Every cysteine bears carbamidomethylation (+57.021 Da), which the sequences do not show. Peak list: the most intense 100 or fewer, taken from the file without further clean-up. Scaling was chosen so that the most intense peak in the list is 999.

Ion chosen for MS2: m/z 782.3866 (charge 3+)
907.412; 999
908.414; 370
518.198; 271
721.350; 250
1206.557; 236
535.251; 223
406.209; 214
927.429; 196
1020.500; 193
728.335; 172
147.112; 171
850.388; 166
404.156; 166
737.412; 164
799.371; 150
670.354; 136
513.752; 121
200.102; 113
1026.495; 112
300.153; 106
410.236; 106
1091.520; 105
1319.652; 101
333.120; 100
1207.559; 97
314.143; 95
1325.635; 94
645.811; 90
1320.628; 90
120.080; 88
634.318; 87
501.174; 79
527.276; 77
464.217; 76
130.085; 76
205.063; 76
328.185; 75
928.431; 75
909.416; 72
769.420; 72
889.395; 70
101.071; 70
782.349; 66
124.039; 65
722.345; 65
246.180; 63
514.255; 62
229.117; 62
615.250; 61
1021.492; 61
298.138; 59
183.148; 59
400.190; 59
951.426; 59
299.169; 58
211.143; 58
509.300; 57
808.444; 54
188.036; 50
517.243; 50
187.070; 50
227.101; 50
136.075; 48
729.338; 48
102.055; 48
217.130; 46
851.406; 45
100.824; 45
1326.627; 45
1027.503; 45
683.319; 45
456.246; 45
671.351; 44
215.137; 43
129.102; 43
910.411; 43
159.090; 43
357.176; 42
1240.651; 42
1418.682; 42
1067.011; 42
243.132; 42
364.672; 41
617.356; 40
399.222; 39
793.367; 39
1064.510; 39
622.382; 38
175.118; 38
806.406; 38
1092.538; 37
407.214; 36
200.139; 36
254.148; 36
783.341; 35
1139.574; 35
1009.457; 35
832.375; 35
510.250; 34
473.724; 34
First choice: GM[Oxidation]QANPLAQVLDALGESVECVK
Estimated confidence: near certain, 99%
Chemical formula: C98H165N27O35S2
Mass error: -1.0 ppm
Intensity explained: 69%
Bond coverage: 19 of 21
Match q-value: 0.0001
Protein match: Amine oxidase domain-containing protein (AXG93_4201s1120, A0A176WD60)
Position in protein: 148-169
Taxon: Marchantia polymorpha
Residues whose order the peaks leave open: G1-M2, D12-A13
Marked peaks: y1 (147.112), y2 (246.180), y3 (406.209), y4 (535.251), y5 (634.318), y6 (721.350), y7 (850.388), y8 (907.412), y9 (1020.500), y11 (1206.557), y12 (1319.652), b2 (205.063), b3 (333.120), b4 (404.156), b5 (518.198), b6 (615.250), b7 (728.335), b8 (799.371), b9 (927.429), b10 (1026.495), b11 (1139.574), b13 (1325.635), y1-18 (129.102), y1-17 (130.085), y4-18 (517.243), y7-18 (832.375), y8-18 (889.395), b5-17 (501.174), int PL-28 (183.148), int DA (187.070), int QA (200.102), int PL (211.143), int LD (229.117), int AQV (299.169), int LDA (300.153), int QAN (314.143), int VLD (328.185), int DALG (357.176), int VLDA (399.222), int PLAQ (410.236), int QVLD (456.246), imm Q (101.071), imm E (102.055), y3 13C (407.214), b7 13C (729.338), y8 13C (908.414), y8 13C2 (909.416), b9 13C (928.431), b10 13C (1027.503), y11 13C (1207.559)

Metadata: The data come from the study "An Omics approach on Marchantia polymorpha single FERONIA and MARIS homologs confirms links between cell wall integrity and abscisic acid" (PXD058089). Sample from Marchantia polymorpha. The sample: run type: fraction series; material: thallus with rhizoids; pooled conditions: Tak-1, Tak-2, Mpfer-1, Mpmri-1; extract: strong cation exchange fractionation; fraction: SCX fraction 7. The digestion used trypsin. Spectra from Q Exactive Plus, fragmentation method HCD.